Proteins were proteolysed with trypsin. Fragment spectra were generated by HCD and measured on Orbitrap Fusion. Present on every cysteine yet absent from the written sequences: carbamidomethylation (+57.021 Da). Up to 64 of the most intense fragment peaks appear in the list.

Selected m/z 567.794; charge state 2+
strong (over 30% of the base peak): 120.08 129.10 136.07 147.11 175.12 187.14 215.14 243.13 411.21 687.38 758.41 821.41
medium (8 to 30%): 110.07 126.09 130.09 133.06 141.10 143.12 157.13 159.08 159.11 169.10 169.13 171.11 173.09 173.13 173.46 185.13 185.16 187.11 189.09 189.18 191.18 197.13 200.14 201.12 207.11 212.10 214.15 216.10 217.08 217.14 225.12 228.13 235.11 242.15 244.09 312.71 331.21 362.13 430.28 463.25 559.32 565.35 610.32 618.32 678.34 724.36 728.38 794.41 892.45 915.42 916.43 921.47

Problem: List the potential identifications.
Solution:
1. ELAPNFTQSK - 0.99

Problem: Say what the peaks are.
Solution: y1 = 147.11, y4 = 463.25, y5 = 610.32, y6 = 724.36, y7 = 821.41, y7²⁺ = 411.21, y8 = 892.45, b2 = 243.13, y1-H2O = 129.10, y1-NH3 = 130.09, b2-H2O = 225.12, a2 = 215.14, Imm-F = 120.08

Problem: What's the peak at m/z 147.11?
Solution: The signal at m/z 147.11 is annotated y1: the last residue (K), charge 1+.

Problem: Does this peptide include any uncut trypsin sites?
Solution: The peptide contains none.